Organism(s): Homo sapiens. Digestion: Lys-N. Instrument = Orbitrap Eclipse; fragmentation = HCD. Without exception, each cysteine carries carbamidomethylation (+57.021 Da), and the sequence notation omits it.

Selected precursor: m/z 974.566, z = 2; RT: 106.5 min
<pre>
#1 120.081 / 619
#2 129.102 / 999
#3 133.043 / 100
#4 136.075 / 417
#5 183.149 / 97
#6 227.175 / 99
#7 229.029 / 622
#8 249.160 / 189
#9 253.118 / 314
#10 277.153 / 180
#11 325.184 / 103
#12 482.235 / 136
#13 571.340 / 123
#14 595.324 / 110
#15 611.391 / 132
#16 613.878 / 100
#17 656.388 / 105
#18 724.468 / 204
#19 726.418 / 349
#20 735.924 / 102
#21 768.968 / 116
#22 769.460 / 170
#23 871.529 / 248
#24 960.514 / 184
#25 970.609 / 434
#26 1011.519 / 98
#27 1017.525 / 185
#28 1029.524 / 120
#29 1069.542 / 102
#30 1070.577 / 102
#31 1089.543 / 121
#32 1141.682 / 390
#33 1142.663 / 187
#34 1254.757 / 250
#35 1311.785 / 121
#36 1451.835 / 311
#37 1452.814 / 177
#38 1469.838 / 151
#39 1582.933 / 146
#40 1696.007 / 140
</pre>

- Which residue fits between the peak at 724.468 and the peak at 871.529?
  The peaks are 147.061 apart, matching phenylalanine (F) with residue mass 147.068.

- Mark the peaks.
  120.08: imm F; 136.08: imm Y; 227.18: internal-LL; 249.16: internal-LY-CO; 253.12: y2; 277.15: internal-LY; 571.34: b13^2+; 611.39: b7; 656.39: b15^2+; 724.47: b8; 726.42: b17-H2O^2+; 871.53: b9; 960.51: y11-H2O; 970.61: b10; 1141.68: b13; 1254.76: b14; 1311.79: b15; 1451.84: b17-H2O; 1452.81: b17-NH3; 1469.84: b17; 1582.93: b18; 1696.01: b19

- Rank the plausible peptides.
  KIAGAGLLFVGGGIGGTILYA
Probability correct: 0.99
Other contenders: none close

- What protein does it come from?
  MICOS complex subunit MIC60 (IMMT, Q16891), residues 45 to 65.

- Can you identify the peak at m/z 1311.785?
  What appears at m/z 1311.785 is b15, namely the first 15 residues (KIAGAGLLFVGGGIG), charge 1+.

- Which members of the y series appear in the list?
  y2.